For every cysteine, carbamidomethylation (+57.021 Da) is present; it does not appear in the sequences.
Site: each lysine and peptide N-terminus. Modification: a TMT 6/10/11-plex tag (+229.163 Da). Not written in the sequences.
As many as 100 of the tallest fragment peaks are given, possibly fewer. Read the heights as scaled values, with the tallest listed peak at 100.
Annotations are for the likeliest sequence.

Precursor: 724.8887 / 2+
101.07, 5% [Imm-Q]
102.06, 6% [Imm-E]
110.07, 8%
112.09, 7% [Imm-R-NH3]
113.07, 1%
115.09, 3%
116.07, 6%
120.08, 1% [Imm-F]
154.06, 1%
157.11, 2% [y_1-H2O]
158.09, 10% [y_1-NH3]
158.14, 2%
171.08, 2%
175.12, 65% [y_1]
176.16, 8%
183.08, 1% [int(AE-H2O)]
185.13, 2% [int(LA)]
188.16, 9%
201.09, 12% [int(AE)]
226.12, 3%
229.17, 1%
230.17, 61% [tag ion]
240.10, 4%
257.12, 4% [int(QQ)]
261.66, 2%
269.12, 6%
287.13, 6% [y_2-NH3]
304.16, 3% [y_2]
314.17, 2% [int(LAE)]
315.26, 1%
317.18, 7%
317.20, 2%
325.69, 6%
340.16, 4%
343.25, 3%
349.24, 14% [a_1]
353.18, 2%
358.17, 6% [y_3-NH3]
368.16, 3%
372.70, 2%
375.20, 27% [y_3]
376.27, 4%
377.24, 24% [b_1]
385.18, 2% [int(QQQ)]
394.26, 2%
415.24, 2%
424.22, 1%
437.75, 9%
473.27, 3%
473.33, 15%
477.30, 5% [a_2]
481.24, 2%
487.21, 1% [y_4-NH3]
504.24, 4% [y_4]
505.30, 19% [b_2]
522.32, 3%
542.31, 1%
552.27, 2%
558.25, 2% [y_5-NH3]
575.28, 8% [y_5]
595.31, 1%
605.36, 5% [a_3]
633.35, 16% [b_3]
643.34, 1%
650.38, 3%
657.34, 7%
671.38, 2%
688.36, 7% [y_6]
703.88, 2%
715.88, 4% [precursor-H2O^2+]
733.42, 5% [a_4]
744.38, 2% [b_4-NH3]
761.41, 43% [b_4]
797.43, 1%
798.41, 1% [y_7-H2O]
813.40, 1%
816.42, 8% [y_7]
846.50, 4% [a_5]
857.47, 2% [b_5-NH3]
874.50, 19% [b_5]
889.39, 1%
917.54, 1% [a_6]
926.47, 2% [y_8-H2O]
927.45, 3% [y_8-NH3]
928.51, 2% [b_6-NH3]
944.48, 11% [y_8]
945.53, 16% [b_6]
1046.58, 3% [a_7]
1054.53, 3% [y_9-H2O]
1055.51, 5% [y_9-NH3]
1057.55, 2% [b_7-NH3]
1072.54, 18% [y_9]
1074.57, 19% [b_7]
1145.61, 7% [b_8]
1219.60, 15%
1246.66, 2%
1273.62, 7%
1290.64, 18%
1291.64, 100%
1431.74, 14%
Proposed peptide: FQQQLAEAER (secure, 99%)
Chemical formula: C60[13C]4H102N17[15N]O20 | Calculated mass: 1447.7622 Da | Error: +0.4 ppm | Bond coverage: 9 of 9 | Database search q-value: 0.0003 | Protein: G domain-containing protein (NEMVEDRAFT_v1g218210, A7SVQ4) | Protein positions: 63-72 | Neutral mass: 1447.763 Da

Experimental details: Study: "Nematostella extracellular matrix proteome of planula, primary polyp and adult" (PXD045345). Material from Nematostella vectensis was analysed. Experimental condition: material: decellularized mesoglea (extracellular matrix). Proteins were subjected to digestion with trypsin. Mass spectrometer used: Q Exactive.